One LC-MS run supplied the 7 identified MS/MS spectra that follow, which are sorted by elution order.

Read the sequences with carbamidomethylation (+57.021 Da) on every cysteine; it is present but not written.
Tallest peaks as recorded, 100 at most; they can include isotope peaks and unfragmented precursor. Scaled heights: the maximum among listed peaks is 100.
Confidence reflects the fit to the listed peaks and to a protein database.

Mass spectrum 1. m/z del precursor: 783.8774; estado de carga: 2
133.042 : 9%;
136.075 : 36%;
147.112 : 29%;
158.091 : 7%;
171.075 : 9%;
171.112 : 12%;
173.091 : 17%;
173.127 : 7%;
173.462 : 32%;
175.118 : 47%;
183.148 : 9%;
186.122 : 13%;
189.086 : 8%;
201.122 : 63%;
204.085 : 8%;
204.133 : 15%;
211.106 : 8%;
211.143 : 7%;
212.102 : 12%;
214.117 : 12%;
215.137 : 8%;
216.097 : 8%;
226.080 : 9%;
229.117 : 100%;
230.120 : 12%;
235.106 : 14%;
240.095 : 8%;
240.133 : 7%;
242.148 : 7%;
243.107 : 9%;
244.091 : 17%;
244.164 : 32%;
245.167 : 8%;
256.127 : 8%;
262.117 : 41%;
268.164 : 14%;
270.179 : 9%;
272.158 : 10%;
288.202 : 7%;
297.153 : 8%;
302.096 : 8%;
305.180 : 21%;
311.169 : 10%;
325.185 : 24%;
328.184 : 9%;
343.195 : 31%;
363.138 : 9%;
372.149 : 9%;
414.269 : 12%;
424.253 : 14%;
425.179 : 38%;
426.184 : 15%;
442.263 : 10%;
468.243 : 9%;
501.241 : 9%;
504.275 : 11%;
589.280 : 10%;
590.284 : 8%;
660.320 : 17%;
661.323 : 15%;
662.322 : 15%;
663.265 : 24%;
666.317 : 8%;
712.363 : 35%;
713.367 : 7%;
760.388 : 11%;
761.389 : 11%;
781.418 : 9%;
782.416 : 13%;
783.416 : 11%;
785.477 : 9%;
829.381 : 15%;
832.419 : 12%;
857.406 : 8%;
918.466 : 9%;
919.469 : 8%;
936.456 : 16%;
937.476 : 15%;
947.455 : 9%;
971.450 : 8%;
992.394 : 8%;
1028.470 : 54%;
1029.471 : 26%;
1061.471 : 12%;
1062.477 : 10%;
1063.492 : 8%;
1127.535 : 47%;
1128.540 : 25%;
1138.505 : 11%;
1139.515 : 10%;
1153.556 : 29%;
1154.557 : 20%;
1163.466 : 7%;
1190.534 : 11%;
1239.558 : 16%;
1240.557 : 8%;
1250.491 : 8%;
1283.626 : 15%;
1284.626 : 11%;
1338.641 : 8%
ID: VEVTSDSHPFYTGK
ID confidence: confident
Modified residues: none
Cleavages seen: 9 of 13
Peak annotations: 136.08 -> immonium Y, 147.11 -> y1, 186.12 -> y2-H2O, 201.12 -> a2, 204.13 -> y2, 211.11 -> b2-H2O, 229.12 -> b2, 230.12 -> b2 isotope, 305.18 -> y3, 328.18 -> b3, 468.24 -> y4, 712.36 -> y6, 713.37 -> y6 isotope, 936.46 -> y8, 1138.51 -> y10, 1139.52 -> y10 isotope, 1239.56 -> y11, 1240.56 -> y11 isotope

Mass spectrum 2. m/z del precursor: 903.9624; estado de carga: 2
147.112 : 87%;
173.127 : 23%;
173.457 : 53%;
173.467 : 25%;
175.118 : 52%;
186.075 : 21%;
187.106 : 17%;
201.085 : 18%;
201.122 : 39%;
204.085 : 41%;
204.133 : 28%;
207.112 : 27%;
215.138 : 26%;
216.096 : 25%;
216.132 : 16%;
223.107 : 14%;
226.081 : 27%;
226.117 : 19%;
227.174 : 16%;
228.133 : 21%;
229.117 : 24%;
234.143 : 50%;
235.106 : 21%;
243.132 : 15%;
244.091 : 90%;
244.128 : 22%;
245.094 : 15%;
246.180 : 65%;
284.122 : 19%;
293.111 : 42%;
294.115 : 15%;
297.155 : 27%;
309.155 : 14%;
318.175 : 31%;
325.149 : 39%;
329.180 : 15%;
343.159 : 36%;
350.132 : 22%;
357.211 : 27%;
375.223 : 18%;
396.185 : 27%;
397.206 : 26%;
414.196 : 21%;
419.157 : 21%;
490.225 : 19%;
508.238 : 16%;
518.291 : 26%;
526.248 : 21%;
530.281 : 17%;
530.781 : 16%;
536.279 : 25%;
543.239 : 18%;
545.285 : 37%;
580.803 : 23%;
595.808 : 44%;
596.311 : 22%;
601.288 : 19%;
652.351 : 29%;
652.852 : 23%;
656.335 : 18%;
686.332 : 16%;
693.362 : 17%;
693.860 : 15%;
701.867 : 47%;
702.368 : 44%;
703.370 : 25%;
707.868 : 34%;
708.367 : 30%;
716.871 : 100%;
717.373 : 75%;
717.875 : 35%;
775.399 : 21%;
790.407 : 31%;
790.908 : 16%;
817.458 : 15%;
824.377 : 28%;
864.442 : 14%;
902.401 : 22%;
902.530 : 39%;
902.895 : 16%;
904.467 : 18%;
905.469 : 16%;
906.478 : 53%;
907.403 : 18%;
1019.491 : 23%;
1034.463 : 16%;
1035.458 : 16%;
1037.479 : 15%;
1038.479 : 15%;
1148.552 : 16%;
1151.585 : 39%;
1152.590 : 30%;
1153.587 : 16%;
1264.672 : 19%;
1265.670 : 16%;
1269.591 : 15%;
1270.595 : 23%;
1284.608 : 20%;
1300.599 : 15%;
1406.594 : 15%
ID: EDIANLGYKDDVVEVK
ID confidence: probable
Modified residues: none
Cleavages seen: 5 of 15
Peak annotations: 147.11 -> y1, 246.18 -> y2, 357.21 -> y3-H2O, 375.22 -> y3, 543.24 -> b5, 716.87 -> y13-NH3++, 717.37 -> y13-NH3++ isotope, 717.88 -> y13-NH3++ 2nd isotope, 1151.59 -> y10, 1152.59 -> y10 isotope, 1153.59 -> y10 2nd isotope, 1264.67 -> y11, 1265.67 -> y11 isotope

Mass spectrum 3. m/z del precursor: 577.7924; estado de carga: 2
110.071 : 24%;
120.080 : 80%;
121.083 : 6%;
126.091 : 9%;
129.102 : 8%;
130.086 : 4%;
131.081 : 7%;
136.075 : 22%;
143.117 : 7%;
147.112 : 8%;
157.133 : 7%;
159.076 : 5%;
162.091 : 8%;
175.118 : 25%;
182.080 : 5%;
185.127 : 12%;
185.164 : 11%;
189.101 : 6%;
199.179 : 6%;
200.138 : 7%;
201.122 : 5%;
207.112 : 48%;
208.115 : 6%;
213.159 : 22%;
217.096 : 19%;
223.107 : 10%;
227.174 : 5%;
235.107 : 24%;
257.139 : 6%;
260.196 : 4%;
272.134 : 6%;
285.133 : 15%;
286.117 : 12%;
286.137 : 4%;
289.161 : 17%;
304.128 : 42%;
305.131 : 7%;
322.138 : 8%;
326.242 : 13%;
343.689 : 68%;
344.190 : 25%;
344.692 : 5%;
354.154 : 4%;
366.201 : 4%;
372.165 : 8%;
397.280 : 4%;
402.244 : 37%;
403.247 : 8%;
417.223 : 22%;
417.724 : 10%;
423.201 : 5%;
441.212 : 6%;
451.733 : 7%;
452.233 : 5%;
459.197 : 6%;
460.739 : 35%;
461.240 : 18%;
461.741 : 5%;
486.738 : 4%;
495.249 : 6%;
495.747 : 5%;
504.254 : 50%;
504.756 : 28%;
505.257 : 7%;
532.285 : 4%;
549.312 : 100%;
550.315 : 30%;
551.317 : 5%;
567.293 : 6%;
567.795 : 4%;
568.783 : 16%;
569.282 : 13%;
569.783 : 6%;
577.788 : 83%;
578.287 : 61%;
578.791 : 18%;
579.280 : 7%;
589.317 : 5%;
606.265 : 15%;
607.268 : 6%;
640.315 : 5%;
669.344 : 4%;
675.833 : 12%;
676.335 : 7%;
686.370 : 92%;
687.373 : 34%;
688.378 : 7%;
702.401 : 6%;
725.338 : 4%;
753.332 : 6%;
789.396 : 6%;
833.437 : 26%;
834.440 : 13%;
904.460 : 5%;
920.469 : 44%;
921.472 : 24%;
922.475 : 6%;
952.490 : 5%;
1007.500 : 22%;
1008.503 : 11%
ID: FSSFHFLNR
ID confidence: confident
Modified residues: none
Cleavages seen: 8 of 8
Peak annotations: 110.07 -> immonium H, 120.08 -> immonium F, 121.08 -> immonium F isotope, 175.12 -> y1, 207.11 -> a2, 208.12 -> a2 isotope, 217.10 -> b2-H2O, 235.11 -> b2, 257.14 -> int. FH-CO, 272.13 -> y2-NH3, 285.13 -> int. FH, 286.14 -> int. FH isotope, 289.16 -> y2, 304.13 -> b3-H2O, 305.13 -> b3-H2O isotope, 322.14 -> b3, 343.69 -> y5++, 344.19 -> y5++ isotope, 344.69 -> y5++ 2nd isotope, 354.15 -> int. SFH-H2O, 372.17 -> int. SFH, 402.24 -> y3, 403.25 -> y3 isotope, 417.22 -> y6++, 417.72 -> y6++ isotope, 451.73 -> y7-H2O++, 452.23 -> y7-H2O++ isotope, 459.20 -> int. SSFH, 460.74 -> y7++, 461.24 -> y7++ isotope, 461.74 -> y7++ 2nd isotope, 495.25 -> y8-H2O++, 495.75 -> y8-H2O++ isotope, 504.25 -> y8++, 504.76 -> y8++ isotope, 505.26 -> y8++ 2nd isotope, 532.29 -> y4-NH3, 549.31 -> y4, 550.32 -> y4 isotope, 551.32 -> y4 2nd isotope, 568.78 -> parent-H2O++, 569.28 -> parent-H2O++ isotope, 569.78 -> parent-H2O++ 2nd isotope, 577.79 -> parent++, 578.29 -> parent++ isotope, 578.79 -> parent++ 2nd isotope, 606.27 -> b5, 607.27 -> b5 isotope, 669.34 -> y5-NH3, 686.37 -> y5, 687.37 -> y5 isotope, 688.38 -> y5 2nd isotope, 725.34 -> a6, 753.33 -> b6, 833.44 -> y6, 834.44 -> y6 isotope, 920.47 -> y7, 921.47 -> y7 isotope, 922.48 -> y7 2nd isotope, 1007.50 -> y8, 1008.50 -> y8 isotope

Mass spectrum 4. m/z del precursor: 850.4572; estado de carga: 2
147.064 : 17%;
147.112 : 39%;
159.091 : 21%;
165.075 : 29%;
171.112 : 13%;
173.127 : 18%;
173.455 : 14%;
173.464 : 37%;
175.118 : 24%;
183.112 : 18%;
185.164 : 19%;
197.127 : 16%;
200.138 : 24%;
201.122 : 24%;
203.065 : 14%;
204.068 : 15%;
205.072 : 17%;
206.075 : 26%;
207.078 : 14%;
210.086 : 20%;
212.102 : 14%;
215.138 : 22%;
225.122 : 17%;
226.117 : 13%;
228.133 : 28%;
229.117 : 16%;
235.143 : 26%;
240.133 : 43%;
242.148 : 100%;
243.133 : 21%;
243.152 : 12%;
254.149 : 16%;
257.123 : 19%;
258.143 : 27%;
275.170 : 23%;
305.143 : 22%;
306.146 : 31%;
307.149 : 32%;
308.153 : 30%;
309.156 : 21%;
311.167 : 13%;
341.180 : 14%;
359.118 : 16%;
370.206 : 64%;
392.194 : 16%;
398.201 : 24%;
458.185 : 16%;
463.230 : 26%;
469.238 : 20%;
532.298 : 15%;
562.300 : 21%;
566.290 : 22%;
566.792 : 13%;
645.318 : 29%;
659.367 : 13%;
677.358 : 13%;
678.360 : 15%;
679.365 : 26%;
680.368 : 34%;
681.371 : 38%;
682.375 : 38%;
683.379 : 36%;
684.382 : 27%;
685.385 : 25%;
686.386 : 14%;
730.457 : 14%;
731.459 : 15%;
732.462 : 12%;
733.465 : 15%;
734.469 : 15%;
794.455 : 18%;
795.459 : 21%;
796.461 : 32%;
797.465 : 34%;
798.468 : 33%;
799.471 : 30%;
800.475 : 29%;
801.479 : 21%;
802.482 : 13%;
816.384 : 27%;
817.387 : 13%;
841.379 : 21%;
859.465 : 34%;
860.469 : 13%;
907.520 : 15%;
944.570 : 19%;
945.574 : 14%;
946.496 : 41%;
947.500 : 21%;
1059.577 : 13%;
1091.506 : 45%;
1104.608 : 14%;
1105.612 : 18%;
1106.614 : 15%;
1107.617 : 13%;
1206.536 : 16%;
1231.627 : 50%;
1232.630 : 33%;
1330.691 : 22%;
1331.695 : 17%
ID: IQQVGDISPTVVAGGMK
ID confidence: confident
Modified residues: none
Cleavages seen: 10 of 16
Peak annotations: 147.11 -> y1, 225.12 -> b2-NH3, 228.13 -> int. VAG, 242.15 -> b2, 243.15 -> b2 isotope, 370.21 -> b3, 392.19 -> y4, 463.23 -> y5, 562.30 -> y6, 859.47 -> y9, 860.47 -> y9 isotope, 946.50 -> y10, 947.50 -> y10 isotope, 1059.58 -> y11, 1231.63 -> y13, 1232.63 -> y13 isotope, 1330.69 -> y14, 1331.70 -> y14 isotope

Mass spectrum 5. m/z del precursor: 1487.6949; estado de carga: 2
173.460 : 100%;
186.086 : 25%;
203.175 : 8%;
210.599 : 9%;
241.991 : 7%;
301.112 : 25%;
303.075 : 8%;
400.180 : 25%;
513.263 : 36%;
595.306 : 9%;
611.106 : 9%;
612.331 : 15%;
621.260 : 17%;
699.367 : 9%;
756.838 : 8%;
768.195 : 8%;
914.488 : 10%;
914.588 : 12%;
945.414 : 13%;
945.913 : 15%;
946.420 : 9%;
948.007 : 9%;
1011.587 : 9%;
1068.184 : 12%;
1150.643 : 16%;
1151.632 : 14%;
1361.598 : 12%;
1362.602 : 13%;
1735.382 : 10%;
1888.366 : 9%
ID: NADVLVSTTSPLGNDEPYTEHIGACGEK
ID confidence: probable
Modified residues: only the fixed ones
Cleavages seen: 9 of 27
Peak annotations: 186.09 -> b2, 301.11 -> b3, 400.18 -> b4, 513.26 -> b5, 595.31 -> b6-NH3, 612.33 -> b6, 621.26 -> y6, 699.37 -> b7, 945.41 -> y17++, 945.91 -> y17++ isotope, 946.42 -> y17++ 2nd isotope, 1361.60 -> y12, 1362.60 -> y12 isotope

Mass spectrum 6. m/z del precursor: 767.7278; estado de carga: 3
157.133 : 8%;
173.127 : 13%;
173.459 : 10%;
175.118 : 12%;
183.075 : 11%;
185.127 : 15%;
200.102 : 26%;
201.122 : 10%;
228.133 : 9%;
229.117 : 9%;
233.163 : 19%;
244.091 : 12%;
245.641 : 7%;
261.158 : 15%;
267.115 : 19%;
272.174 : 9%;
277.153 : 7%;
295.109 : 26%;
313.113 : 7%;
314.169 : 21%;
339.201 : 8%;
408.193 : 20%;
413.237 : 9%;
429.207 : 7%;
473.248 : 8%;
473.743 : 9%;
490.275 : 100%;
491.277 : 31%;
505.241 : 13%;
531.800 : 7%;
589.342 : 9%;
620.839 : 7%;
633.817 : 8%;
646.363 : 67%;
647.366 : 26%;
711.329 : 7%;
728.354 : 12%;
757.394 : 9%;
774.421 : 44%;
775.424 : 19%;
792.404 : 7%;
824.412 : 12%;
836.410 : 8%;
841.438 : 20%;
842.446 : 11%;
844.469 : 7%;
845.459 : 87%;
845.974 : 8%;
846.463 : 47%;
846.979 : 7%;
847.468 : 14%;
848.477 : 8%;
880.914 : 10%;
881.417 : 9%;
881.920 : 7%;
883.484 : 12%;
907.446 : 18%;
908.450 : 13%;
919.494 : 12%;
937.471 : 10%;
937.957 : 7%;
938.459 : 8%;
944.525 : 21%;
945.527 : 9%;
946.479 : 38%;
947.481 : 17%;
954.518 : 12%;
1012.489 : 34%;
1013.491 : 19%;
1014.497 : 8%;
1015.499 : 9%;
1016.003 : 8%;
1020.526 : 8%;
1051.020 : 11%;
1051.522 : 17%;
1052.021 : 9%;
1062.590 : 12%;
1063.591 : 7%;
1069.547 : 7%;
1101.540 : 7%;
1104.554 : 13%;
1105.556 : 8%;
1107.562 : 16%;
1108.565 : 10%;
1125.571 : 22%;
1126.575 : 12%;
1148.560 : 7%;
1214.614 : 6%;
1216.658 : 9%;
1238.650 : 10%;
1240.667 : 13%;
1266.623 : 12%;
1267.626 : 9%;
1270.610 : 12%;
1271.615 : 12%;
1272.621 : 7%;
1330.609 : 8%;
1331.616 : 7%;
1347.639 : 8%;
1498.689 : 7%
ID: LAEVSNNIIDQCVAQGVPFAR
ID confidence: confident
Modified residues: only the fixed ones
Cleavages seen: 15 of 20
Peak annotations: 157.13 -> a2, 175.12 -> y1, 185.13 -> b2, 200.10 -> int. AQ, 201.12 -> int. EV-CO, 228.13 -> int. NI, 229.12 -> int. EV, 244.09 -> int. DQ, 245.64 -> y4++, 314.17 -> b3, 413.24 -> b4, 429.21 -> int. SNNI, 473.25 -> y4-NH3, 490.28 -> y4, 491.28 -> y4 isotope, 589.34 -> y5, 646.36 -> y6, 647.37 -> y6 isotope, 711.33 -> b7-NH3, 728.35 -> b7, 757.39 -> y7-NH3, 774.42 -> y7, 775.42 -> y7 isotope, 824.41 -> b8-NH3, 841.44 -> b8, 842.45 -> b8 isotope, 845.46 -> y8, 846.46 -> y8 isotope, 847.47 -> y8 2nd isotope, 848.48 -> y8 3rd isotope, 944.53 -> y9, 945.53 -> y9 isotope, 954.52 -> b9, 1069.55 -> b10, 1104.55 -> y10, 1105.56 -> y10 isotope, 1330.61 -> y12-NH3, 1331.62 -> y12-NH3 isotope, 1347.64 -> y12

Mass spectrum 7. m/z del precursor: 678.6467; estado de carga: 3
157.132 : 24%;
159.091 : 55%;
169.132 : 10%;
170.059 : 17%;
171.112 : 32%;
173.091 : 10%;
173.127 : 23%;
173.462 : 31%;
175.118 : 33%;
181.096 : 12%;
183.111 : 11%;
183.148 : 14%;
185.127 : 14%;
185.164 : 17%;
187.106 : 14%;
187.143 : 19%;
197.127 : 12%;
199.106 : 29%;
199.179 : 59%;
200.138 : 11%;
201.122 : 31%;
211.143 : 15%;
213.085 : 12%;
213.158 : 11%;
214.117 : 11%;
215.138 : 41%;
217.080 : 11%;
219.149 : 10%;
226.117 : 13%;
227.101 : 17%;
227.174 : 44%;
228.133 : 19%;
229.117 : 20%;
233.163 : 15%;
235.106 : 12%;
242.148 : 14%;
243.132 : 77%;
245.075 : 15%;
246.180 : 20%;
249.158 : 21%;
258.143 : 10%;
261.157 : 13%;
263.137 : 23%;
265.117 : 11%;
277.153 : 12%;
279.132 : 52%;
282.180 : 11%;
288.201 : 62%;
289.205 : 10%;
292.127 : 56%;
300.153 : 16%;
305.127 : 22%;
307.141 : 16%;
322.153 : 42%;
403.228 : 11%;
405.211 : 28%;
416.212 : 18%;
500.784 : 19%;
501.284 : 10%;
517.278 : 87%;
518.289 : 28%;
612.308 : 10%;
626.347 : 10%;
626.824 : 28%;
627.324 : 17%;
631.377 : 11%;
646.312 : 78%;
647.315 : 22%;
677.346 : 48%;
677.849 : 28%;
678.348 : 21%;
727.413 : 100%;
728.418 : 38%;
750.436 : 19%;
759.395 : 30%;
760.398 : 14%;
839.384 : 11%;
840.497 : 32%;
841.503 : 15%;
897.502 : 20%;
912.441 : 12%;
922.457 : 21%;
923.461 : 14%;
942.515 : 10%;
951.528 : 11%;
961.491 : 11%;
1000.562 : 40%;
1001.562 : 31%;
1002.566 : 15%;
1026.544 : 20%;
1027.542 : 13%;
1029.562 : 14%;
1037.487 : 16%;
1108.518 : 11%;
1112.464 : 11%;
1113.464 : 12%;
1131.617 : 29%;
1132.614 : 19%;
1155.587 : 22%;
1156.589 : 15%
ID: WYADKDFADYLNEDLR
ID confidence: confident
Modified residues: none
Cleavages seen: 8 of 15
Peak annotations: 159.09 -> immonium W, 175.12 -> y1, 288.20 -> y2, 289.21 -> y2 isotope, 322.15 -> a2, 403.23 -> y3, 646.31 -> y5, 647.32 -> y5 isotope, 759.40 -> y6, 760.40 -> y6 isotope, 922.46 -> y7, 923.46 -> y7 isotope, 1037.49 -> y8, 1108.52 -> y9, 1112.46 -> b9, 1113.46 -> b9 isotope

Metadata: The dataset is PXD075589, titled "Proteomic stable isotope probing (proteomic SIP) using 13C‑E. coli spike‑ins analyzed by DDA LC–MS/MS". Experimental condition: organism: mouse gut microbiome with Escherichia coli spike-in; material: feces peptides spiked with E. coli peptides; treatment: 13C-labeled E. coli peptide spike-in; dose: 50 atom% 13C. Proteins were subjected to digestion with trypsin. The mass spectrometer used was Orbitrap Fusion, with HCD as the fragmentation method.